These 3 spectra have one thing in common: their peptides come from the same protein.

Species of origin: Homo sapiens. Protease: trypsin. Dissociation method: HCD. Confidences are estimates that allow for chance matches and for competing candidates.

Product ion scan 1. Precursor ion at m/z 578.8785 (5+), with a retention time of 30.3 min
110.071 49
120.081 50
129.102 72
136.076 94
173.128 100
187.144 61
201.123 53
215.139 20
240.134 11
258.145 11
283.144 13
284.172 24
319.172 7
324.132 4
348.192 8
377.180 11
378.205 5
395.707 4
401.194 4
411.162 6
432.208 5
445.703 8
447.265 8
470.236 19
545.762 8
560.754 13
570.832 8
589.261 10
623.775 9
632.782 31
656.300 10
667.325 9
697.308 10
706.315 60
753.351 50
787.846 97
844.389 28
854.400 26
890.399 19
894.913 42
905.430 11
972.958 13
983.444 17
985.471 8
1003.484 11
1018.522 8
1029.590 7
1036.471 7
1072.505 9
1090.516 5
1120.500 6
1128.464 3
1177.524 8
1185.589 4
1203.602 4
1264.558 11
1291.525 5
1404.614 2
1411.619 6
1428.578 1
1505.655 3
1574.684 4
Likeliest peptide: ISTDKSWQGVTIYFSGHETPGEGEHK (0.99)
Interpreted peaks:
110.071 49 immonium H
120.081 50 immonium F
129.102 72 y1-H2O
136.076 94 immonium Y
173.128 100 a2
187.144 61 TI-CO internal
201.123 53 b2
215.139 20 TI internal
240.134 11 GVT-H2O internal
258.145 11 GVT internal
283.144 13 ?
284.172 24 y2
319.172 7 ?
324.132 4 GHE internal
348.192 8 ?
377.180 11 y7 2+
378.205 5 TIY internal
395.707 4 ?
401.194 4 b7-NH3 2+
411.162 6 SGHE internal
432.208 5 STDK internal
445.703 8 ?
447.265 8 ?
470.236 19 y4
545.762 8 ?
560.754 13 y10 2+
570.832 8 ?
589.261 10 y11 2+
623.775 9 y12-H2O 2+
632.782 31 y12 2+
656.300 10 y6
667.325 9 ?
697.308 10 y13-H2O 2+
706.315 60 y13 2+
753.351 50 y7
787.846 97 y14 2+
844.389 28 y15 2+
854.400 26 y8
890.399 19 ?
894.913 42 y16 2+
905.430 11 ?
972.958 13 y18 2+
983.444 17 y9
985.471 8 b9-H2O
1003.484 11 b9
1018.522 8 ?
1029.590 7 ?
1036.471 7 ?
1072.505 9 ?
1090.516 5 ?
1120.500 6 y10
1128.464 3 ?
1177.524 8 y11
1185.589 4 b11-H2O
1203.602 4 b11
1264.558 11 y12
1291.525 5 ?
1404.614 2 ?
1411.619 6 y13
1428.578 1 ?
1505.655 3 ?
1574.684 4 y14

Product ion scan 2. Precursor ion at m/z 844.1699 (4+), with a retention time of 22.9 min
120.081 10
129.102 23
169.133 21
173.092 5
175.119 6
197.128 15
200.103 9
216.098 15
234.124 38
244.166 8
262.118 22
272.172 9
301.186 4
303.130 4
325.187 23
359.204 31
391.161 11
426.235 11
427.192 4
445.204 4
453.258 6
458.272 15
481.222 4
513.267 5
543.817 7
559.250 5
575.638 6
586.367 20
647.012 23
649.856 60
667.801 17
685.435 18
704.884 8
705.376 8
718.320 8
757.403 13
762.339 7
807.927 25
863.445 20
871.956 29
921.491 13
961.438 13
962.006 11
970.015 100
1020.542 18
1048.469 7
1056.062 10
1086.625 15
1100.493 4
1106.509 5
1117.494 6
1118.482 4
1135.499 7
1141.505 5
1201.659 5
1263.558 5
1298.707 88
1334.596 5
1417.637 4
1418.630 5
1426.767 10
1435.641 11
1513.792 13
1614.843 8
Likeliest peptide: NFENKEAQSSQATPVQTSQPDSSNIVKVSPR (0.99)
Interpreted peaks:
120.081 10 immonium F
129.102 23 ?
169.133 21 PV-CO internal
173.092 5 AT internal
175.119 6 y1
197.128 15 PV internal
200.103 9 AQ internal
216.098 15 QS internal
234.124 38 a2
244.166 8 ?
262.118 22 b2
272.172 9 y2
301.186 4 ?
303.130 4 QSS internal
325.187 23 PVQ internal
359.204 31 y3
391.161 11 b3
426.235 11 TPVQ internal
427.192 4 ?
445.204 4 QTSQ internal
453.258 6 ?
458.272 15 y4
481.222 4 b8 2+
513.267 5 PVQTS internal
543.817 7 y10 2+
559.250 5 b10-H2O 2+
575.638 6 ?
586.367 20 y5
647.012 23 y18 3+
649.856 60 y12 2+
667.801 17 b12 2+
685.435 18 y6
704.884 8 y13-H2O 2+
705.376 8 y13-NH3 2+
718.320 8 b13 2+
757.403 13 y14 2+
762.339 7 b6
807.927 25 y15 2+
863.445 20 y16-NH3 2+
871.956 29 y16 2+
921.491 13 y17 2+
961.438 13 b8
962.006 11 ?
970.015 100 y18 2+
1020.542 18 y19 2+
1048.469 7 b9
1056.062 10 y20 2+
1086.625 15 y10
1100.493 4 ?
1106.509 5 ?
1117.494 6 b10-H2O
1118.482 4 b10-NH3
1135.499 7 b10
1141.505 5 ?
1201.659 5 y11
1263.558 5 b11
1298.707 88 y12
1334.596 5 b12
1417.637 4 b13-H2O
1418.630 5 b13-NH3
1426.767 10 y13
1435.641 11 b13
1513.792 13 y14
1614.843 8 y15

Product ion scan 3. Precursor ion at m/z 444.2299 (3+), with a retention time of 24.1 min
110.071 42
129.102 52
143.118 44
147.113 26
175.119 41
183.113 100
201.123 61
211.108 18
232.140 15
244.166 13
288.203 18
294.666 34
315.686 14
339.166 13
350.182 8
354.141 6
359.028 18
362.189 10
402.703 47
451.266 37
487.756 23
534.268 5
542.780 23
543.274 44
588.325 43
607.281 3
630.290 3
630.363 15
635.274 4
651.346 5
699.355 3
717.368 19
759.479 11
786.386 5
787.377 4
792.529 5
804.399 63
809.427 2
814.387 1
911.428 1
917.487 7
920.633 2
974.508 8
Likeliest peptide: EVQGISEHYLR (0.99)
Interpreted peaks:
110.071 42 immonium H
129.102 52 ?
143.118 44 ?
147.113 26 ?
175.119 41 y1
183.113 100 ?
201.123 61 a2
211.108 18 b2-H2O
232.140 15 ?
244.166 13 ?
288.203 18 y2
294.666 34 y4 2+
315.686 14 ?
339.166 13 b3-H2O
350.182 8 y5-H2O 2+
354.141 6 SEH internal
359.028 18 ?
362.189 10 ?
402.703 47 y6 2+
451.266 37 y3
487.756 23 y8 2+
534.268 5 ?
542.780 23 y9-H2O 2+
543.274 44 y9-NH3 2+
588.325 43 y4
607.281 3 ?
630.290 3 ?
630.363 15 ?
635.274 4 ?
651.346 5 ?
699.355 3 y5-H2O
717.368 19 y5
759.479 11 ?
786.386 5 y6-H2O
787.377 4 y6-NH3
792.529 5 ?
804.399 63 y6
809.427 2 ?
814.387 1 ?
911.428 1 ?
917.487 7 y7
920.633 2 ?
974.508 8 y8

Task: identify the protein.
5'-3' exoribonuclease 1 (XRN1, Q8IZH2).